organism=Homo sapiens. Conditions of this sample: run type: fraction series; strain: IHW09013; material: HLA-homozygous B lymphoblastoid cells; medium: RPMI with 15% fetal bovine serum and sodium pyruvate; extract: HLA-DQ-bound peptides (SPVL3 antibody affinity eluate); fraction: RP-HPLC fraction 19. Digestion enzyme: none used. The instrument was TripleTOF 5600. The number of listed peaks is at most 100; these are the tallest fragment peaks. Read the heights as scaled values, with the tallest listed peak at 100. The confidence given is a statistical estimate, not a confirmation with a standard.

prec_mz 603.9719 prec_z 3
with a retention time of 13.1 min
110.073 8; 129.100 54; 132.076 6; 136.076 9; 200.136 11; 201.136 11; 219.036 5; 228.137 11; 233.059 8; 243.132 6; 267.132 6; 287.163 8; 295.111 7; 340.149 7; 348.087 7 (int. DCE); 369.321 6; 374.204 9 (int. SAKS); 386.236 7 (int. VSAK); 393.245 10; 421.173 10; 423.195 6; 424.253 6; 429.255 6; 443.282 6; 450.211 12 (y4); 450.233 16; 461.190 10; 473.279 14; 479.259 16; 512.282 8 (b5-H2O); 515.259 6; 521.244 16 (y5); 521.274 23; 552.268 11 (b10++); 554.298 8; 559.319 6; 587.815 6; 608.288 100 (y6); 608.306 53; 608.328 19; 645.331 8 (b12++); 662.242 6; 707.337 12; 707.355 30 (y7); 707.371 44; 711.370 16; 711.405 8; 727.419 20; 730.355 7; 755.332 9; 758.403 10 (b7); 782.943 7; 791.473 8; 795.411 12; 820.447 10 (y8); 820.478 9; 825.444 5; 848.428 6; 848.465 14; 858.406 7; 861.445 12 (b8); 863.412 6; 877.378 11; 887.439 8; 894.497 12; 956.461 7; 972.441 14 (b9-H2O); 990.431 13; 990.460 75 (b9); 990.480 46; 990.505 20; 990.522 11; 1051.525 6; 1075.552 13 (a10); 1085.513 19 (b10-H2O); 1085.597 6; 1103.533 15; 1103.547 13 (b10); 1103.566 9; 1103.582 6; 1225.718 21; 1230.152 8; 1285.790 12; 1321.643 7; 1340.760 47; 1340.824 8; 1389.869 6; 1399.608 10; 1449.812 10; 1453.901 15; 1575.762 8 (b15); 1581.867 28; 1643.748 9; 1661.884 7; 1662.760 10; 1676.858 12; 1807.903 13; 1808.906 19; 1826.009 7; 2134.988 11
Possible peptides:
* LSKNSLDCEIVSAKSSE (high, 99%)
Mods: none; Monoisotopic mass: 1808.8826 Da; Intensity explained: 28%; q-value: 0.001; Protein match: Adenylyl cyclase-associated protein 1 (CAP1, Q01518); Residues: 420-436; Species: Homo sapiens; Measured neutral mass: 1808.894 Da; Residues whose order the peaks leave open: L1-D7, K14-S15, S16-E17